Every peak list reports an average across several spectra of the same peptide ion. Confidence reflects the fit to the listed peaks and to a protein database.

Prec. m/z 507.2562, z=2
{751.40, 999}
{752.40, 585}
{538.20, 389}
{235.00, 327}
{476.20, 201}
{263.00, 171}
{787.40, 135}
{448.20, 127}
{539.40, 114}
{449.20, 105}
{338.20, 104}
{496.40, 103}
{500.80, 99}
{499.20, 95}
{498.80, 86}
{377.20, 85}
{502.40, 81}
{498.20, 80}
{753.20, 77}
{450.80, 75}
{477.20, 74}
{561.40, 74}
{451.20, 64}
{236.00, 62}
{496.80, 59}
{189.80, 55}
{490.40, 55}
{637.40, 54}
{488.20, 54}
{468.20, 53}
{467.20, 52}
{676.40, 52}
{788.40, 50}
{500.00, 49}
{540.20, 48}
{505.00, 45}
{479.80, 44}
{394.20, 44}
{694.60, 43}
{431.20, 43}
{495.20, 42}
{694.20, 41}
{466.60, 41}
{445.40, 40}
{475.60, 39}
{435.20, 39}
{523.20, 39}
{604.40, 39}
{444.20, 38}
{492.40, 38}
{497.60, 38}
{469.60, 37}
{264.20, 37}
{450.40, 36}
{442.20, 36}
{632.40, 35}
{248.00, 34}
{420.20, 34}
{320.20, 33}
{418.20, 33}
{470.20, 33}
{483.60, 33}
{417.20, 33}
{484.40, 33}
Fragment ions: y2 +YR at 338.20, y3 +E at 467.20, y4 +A at 538.20, y5 +V at 637.40, y7 +GG at 751.40, b2 +YV at 263.00, b4 +GG at 377.20, b5 +V at 476.20, a2 at 235.00, a5 at 448.20, p-H2O++ at 498.20, p-NH3++ at 499.20, b5 13C at 477.20, y7 13C at 752.40
Interpretation: YVGGVAEYR (prob. 99%)
Mods: none; Chemical formula: C46H68N12O14; Theoretical neutral mass: 1012.4978 Da; Intensity explained: 56%; Bonds covered: 5 of 8

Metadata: The sample was taken from Danio rerio. The peptide ions were fragmented by CID. Fragment tolerance: 0.5 m/z.